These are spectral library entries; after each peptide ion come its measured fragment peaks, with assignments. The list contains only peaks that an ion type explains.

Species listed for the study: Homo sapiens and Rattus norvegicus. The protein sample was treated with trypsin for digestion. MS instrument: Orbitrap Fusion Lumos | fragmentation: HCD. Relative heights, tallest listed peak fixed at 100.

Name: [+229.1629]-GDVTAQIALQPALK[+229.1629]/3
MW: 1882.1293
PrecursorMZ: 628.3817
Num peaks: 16
101.072 12 imm. Q
230.172 68 cleaved tag
376.278 40 y1
402.221 10 b2
489.363 29 y2
501.291 12 b3
560.401 25 y3
584.328 19 b4-H2O
602.338 30 b4
657.454 83 y4
673.376 32 b5
768.487 11 y5-NH3
773.440 13 a6
801.436 100 b6
914.521 14 b7
985.559 18 b8
Posterior probability: 99%

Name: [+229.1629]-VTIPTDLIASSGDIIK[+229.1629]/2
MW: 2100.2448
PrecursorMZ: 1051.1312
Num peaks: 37
171.114 2 internal-PT-CO
199.109 3 internal-PT
230.172 85 cleaved tag
260.089 3 internal-SGD
296.126 6 internal-PTD-H2O
301.245 32 a1
314.137 32 internal-PTD
329.240 56 b1
330.168 2 internal-TDL
342.204 2 internal-DLI
347.121 3 internal-SSGD
376.278 43 y1
399.226 11 internal-GDII
402.294 12 a2
412.278 19 b2-H2O
427.221 20 internal-IPTD
430.289 100 b2
471.352 6 y2-H2O
489.363 16 y2
515.379 24 a3
525.363 11 b3-H2O
540.306 6 internal-PTDLI
543.374 32 b3
602.447 23 y3
611.342 3 internal-PTDLIA
717.475 3 y4
774.497 6 y5
856.502 19 b6
861.529 7 y6
948.562 9 y7
969.588 7 b7
1019.600 12 y8
1082.669 3 b8
1132.684 4 y9
1245.770 3 y10
1558.900 5 y13
1559.894 6 y13 M+1
Posterior probability: 99%

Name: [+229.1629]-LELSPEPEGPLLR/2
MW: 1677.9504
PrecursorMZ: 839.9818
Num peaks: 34
155.082 8 internal-GP
158.093 4 y1-NH3
175.120 33 y1
199.109 7 internal-PE-CO
227.104 15 internal-PE
230.172 100 cleaved tag
268.168 10 internal-GPL
271.178 8 y2-NH3
284.126 10 internal-PEG
288.205 5 y2
315.261 16 a1
343.256 24 b1
444.305 13 a2
472.300 44 b2
481.316 6 y4-NH3
498.343 7 y4
538.337 10 y5-NH3
555.365 39 y5
557.388 6 a3
585.384 16 b3
607.349 4 internal-PEGPLL
644.422 5 a4
654.406 8 b4-H2O
672.417 26 b4
764.436 7 y7-NH3
781.461 31 y7
870.522 7 a6
898.512 16 b6
1007.558 13 y9
1094.593 13 y10
1124.609 4 b8
1181.628 5 b9
1207.672 10 y11
1336.720 9 y12
Posterior probability: 99%